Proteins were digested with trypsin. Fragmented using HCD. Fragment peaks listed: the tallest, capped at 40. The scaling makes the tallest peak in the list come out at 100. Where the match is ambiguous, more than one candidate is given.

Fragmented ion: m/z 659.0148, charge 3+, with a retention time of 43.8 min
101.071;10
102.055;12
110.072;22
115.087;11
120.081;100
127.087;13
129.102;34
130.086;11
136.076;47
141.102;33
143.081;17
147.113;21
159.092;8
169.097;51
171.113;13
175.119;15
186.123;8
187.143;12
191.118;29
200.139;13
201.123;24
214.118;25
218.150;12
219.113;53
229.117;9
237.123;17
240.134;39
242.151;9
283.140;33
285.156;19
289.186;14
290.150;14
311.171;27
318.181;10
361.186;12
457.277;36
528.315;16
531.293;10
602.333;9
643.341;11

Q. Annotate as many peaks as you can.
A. 115.087 -> int AA-CO, 120.081 -> Imm-F, 129.102 -> y1-H2O, 130.086 -> y1-NH3, 136.076 -> Imm-Y, 141.102 -> int AP-CO, 143.081 -> int AA, 147.113 -> y1, 169.097 -> int AP, 171.113 -> int AV, 191.118 -> a2, 200.139 -> y2-H2O, 201.123 -> y2-NH3, 214.118 -> int AAA, 218.150 -> y2, 219.113 -> b2, 240.134 -> int AAP, 242.151 -> int AVA, 283.140 -> int PAN, 285.156 -> int AAAA, 289.186 -> y3, 311.171 -> int AAAP, 318.181 -> b3, 457.277 -> y5, 528.315 -> y6, 531.293 -> b6, 602.333 -> b7, 643.341 -> y7

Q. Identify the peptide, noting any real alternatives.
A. FAVAAAAAPANITYDAPAAAK, probability 99%